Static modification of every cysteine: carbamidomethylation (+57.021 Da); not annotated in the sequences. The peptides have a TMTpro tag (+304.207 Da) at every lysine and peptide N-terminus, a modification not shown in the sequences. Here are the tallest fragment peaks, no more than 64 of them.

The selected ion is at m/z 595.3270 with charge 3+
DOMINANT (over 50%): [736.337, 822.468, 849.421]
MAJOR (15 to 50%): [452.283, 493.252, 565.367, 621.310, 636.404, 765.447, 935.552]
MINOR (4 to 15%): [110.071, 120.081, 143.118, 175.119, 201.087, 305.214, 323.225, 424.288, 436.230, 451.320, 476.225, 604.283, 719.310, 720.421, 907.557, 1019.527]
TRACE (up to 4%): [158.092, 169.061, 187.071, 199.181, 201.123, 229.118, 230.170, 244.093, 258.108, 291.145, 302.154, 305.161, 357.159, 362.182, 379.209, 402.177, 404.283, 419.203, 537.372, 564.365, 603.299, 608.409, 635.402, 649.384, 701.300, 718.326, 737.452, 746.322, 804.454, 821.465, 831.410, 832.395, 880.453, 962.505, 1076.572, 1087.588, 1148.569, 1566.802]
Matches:
* FIAEGIIDQGGGFR 0.99
Modifications: only the fixed ones
Elemental formula: C75[13C]7H127N19[15N]2O23
Error: +0.1 ppm
Matched intensity: 89%
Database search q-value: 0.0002
Order taken from the database: G12-F13
Explained peaks: 822.468 is b5; 736.337 is y7; 849.421 is y8; 636.404 is b3; 621.310 is y6; 565.367 is b2; 452.283 is b1; 493.252 is y5; 765.447 is b4; 935.552 is b6; 604.283 is y6-NH3; 1019.527 is y10; 120.081 is F immonium; 907.557 is a6; 175.119 is y1; 436.230 is y4; 201.087 is int AE; 719.310 is y7-NH3; 424.288 is a1; 305.214 is tag ion; 476.225 is y5-NH3; 537.372 is a2; 158.092 is y1-NH3; 737.452 is a4; 229.118 is int ID; 258.108 is int AEG; 962.505 is y9; 305.161 is y2-NH3; 1148.569 is y11; 244.093 is int DQ; 832.395 is y8-NH3; 379.209 is y3; 831.410 is y8-H2O; 201.123 is int ID-CO; 362.182 is y3-NH3; 187.071 is int EG; 718.326 is y7-H2O; 804.454 is b5-H2O; 169.061 is int EG-H2O; 419.203 is y4-NH3; 608.409 is a3

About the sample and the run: organism=Rattus norvegicus. Sample details: material: hippocampus; time: young adult (8 weeks old at start); tmt mix: ethanol gavage and water gavage rats; fraction: 6. Digestion was done with trypsin. The measurements were made on Q Exactive HF.